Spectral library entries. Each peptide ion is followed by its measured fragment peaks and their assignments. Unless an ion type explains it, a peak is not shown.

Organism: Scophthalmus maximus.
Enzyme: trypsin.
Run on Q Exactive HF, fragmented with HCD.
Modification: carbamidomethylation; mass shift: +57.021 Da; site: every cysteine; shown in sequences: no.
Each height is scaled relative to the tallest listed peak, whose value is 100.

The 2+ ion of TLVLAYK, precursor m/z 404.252
129.102 (6) "y1-H2O"
130.086 (4) "y1-NH3"
136.076 (6) "imm(Y)"
147.113 (11) "y1"
157.134 (1) "internal LA-CO"
185.130 (1) "internal LA"
185.165 (4) "internal LV-CO"
187.144 (100) "a2"
197.128 (4) "b2-H2O"
213.160 (8) "internal LV"
215.139 (30) "b2"
284.197 (11) "internal VLA"
292.167 (2) "y2-H2O"
310.176 (17) "y2"
314.209 (3) "b3"
381.213 (15) "y3"
447.262 (2) "internal VLAY"
494.298 (21) "y4"
593.365 (61) "y5"
706.452 (8) "y6"
Conf.: very high

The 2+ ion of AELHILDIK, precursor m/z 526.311
110.072 (39) "imm(H)"
129.102 (74) "y1-H2O"
130.086 (38) "y1-NH3"
147.113 (87) "y1"
173.093 (14) "a2"
201.087 (28) "b2"
215.139 (11) "internal EL-CO"
226.119 (7) "b4^2+"
242.186 (13) "y2-H2O"
243.134 (7) "internal EL"
251.151 (26) "internal LH"
260.197 (100) "y2"
342.204 (8) "internal ILD"
369.729 (17) "y6^2+"
423.238 (13) "a4"
426.271 (9) "y7^2+"
451.229 (33) "b4"
479.264 (27) "internal HILD"
488.313 (12) "y4"
536.318 (9) "a5"
564.318 (20) "b5"
601.390 (17) "y5"
677.399 (7) "b6"
738.454 (27) "y6"
792.426 (63) "b7"
851.535 (18) "y7"
Conf.: very high

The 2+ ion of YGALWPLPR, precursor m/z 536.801
136.076 (37) "imm(Y)"
159.091 (16) "imm(W)"
175.119 (12) "y1"
193.098 (5) "a2"
221.092 (35) "b2"
255.146 (7) "y2-NH3"
272.172 (15) "y2"
292.129 (53) "b3"
377.219 (12) "a4"
405.214 (8) "b4"
482.308 (100) "y4"
668.388 (65) "y5"
781.471 (20) "y6"
852.510 (7) "y7"
909.532 (22) "y8"
Conf.: very high

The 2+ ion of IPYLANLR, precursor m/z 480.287
136.076 (14) "imm(Y)"
175.120 (17) "y1"
183.149 (10) "a2"
211.144 (11) "b2"
233.128 (28) "internal PY-CO"
261.124 (17) "internal PY"
374.206 (9) "b3"
423.745 (100) "y7^2+"
473.285 (23) "y4"
586.368 (53) "y5"
749.431 (60) "y6"
846.481 (41) "y7"
Conf.: very high

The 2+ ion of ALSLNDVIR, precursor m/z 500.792
157.134 (67) "a2"
173.128 (14) "internal LS-CO"
175.119 (19) "y1"
185.129 (26) "b2"
201.124 (10) "internal LS"
254.150 (8) "b3-H2O"
272.161 (10) "b3"
288.206 (4) "y2"
387.273 (10) "y3"
616.342 (43) "y5"
729.424 (19) "y6"
816.457 (100) "y7"
Conf.: very high

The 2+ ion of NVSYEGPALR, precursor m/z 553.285
136.076 (6) "imm(Y)"
141.102 (7) "internal PA-CO"
169.097 (8) "internal PA"
175.119 (6) "y1"
186.124 (82) "a2"
197.092 (2) "b2-NH3"
214.119 (28) "b2"
223.108 (5) "internal SY-CO"
251.103 (2) "internal SY"
283.140 (7) "b3-H2O"
288.203 (1) "y2"
301.152 (5) "b3"
446.206 (1) "b4-H2O"
456.294 (4) "y4"
496.286 (2) "y5-NH3"
513.315 (26) "y5"
544.776 (2) "p-NH3^2+"
624.344 (2) "y6-H2O"
642.356 (18) "y6"
805.420 (22) "y7"
874.444 (3) "y8-H2O"
892.452 (100) "y8"
Conf.: very high